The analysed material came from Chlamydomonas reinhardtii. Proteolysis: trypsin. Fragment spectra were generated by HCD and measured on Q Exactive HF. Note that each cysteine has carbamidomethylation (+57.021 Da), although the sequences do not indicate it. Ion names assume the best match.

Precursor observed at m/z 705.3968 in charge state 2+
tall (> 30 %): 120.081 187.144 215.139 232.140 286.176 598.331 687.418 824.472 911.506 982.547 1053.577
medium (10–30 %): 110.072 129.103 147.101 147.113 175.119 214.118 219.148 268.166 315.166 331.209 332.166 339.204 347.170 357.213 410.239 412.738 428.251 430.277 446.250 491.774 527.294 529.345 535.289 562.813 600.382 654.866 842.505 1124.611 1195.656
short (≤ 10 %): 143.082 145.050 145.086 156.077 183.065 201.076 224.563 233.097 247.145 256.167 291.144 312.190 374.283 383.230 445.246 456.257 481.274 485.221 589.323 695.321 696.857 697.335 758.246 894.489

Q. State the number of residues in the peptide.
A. Length: 14 residues.

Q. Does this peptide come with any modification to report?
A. None to report.

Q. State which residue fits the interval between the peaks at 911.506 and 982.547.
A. Peak-to-peak difference 71.041; matches alanine (A), residue mass 71.037.

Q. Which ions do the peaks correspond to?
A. 175.119 = y1 +R, 687.418 = y6, 824.472 = y7 +H, 412.738 = y7^2, 911.506 = y8 +S, 456.257 = y8^2, 982.547 = y9 +A, 491.774 = y9^2, 654.866 = y13^2, 315.166 = b4, 428.251 = b5 +L, 894.489 = y8-17, 410.239 = b5-18, 481.274 = b6-18, 214.118 = internal AAA, 256.167 = internal AAL, 110.072 = Imm-H

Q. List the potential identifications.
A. TAAALASHLLASQR [near certain]